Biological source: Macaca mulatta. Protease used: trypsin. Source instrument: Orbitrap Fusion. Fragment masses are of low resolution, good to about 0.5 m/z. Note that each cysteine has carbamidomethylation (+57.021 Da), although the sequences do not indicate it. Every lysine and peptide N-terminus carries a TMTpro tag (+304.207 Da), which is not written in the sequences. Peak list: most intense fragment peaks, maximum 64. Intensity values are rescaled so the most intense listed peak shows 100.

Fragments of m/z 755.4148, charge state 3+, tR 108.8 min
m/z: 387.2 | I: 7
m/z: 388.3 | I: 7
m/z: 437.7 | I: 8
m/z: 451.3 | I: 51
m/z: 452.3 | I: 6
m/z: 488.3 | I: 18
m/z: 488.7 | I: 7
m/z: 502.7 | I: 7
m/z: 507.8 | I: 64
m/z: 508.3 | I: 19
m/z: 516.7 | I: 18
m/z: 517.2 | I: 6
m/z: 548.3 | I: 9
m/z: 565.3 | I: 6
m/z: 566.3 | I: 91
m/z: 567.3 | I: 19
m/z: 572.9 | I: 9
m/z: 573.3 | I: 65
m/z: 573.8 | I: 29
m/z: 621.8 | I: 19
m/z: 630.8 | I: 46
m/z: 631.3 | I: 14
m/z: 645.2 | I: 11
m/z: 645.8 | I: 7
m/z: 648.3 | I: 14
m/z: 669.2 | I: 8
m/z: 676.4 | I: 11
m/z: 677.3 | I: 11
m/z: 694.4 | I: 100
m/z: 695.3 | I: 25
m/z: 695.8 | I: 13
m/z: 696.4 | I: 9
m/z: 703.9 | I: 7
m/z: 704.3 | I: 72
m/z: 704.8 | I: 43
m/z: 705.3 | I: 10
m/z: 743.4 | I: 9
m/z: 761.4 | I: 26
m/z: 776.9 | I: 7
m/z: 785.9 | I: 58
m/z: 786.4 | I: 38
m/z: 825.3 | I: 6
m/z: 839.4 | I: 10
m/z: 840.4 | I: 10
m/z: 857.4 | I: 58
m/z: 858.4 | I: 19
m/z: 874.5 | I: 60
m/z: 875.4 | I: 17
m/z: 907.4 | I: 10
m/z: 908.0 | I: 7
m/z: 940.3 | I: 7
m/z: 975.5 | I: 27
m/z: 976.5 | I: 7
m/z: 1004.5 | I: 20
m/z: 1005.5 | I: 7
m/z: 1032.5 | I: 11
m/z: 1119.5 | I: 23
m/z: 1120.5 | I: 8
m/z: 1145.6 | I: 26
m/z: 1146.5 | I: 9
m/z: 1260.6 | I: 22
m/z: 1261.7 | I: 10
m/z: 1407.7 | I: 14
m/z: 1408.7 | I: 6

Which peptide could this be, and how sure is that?
DVELLTGLDFYQDK
How sure: confident

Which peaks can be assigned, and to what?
[(437.7, "b5++"), (451.3, "y1"), (452.3, "y1 iso1"), (488.3, "b6++"), (502.7, "y5++"), (507.8, "b7-H2O++"), (516.7, "b7++"), (548.3, "y2-H2O"), (566.3, "y2"), (567.3, "y2 iso1"), (573.3, "b8++"), (621.8, "b9-H2O++"), (630.8, "b9++"), (645.2, "y8++"), (648.3, "b3"), (676.4, "y3-H2O"), (677.3, "y3-NH3"), (694.4, "y3"), (695.3, "y3 iso1"), (695.8, "y9++"), (704.3, "b10++"), (743.4, "b4-H2O or y10-H2O++"), (761.4, "b4"), (776.9, "b11-H2O++"), (785.9, "b11++"), (839.4, "y4-H2O"), (857.4, "y4"), (858.4, "y4 iso1"), (874.5, "b5"), (875.4, "b5 iso1"), (907.4, "b13++"), (975.5, "b6"), (976.5, "b6 iso1"), (1004.5, "y5"), (1005.5, "y5 iso1"), (1032.5, "b7"), (1119.5, "y6"), (1120.5, "y6 iso1"), (1145.6, "b8"), (1146.5, "b8 iso1"), (1260.6, "b9"), (1261.7, "b9 iso1"), (1407.7, "b10"), (1408.7, "b10 iso1")]

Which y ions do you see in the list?
y1, y2, y3, y4, y5, y6, y8 and y9.

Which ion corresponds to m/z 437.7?
Peak m/z 437.7 -> b5++: the first 5 residues (DVELL), charge 2+.

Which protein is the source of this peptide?
Ectonucleotide pyrophosphatase/phosphodiesterase family member 3 (EGK_15350, G7MQD3), residues 840 to 853 (other genes whose proteins hold it: 1).